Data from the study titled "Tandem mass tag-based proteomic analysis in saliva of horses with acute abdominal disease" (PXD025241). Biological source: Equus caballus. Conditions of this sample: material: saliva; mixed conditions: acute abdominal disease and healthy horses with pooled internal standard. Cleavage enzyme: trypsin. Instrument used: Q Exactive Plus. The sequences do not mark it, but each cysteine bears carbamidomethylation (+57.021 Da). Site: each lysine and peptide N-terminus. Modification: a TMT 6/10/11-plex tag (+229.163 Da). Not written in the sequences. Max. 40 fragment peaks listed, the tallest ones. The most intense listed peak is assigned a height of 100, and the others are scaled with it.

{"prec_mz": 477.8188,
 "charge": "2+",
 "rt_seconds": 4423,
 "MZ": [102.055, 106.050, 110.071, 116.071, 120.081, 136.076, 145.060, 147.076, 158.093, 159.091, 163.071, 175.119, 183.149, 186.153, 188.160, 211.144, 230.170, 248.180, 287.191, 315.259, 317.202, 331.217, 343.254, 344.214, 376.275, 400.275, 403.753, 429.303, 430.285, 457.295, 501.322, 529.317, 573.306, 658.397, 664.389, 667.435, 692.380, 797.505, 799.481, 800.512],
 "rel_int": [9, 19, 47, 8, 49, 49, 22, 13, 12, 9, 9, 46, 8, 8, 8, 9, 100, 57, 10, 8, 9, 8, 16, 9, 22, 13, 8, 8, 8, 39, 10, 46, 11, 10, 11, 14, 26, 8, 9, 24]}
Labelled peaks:
m/z 158.093: y1-NH3
m/z 175.119: y1
m/z 230.170: cleaved tag
m/z 287.191: b1
m/z 344.214: b2
m/z 429.303: a3
m/z 457.295: b3
m/z 667.435: b5
Proposed peptides:
1) GGLPILR | 95%
Formula: C41[13C]4H80N11[15N]O10
Monoisotopic mass: 953.6225 Da
Precursor mass error: +0.6 ppm
Explained intensity: 29%
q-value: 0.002
Peptide ends: one end was not made by the enzyme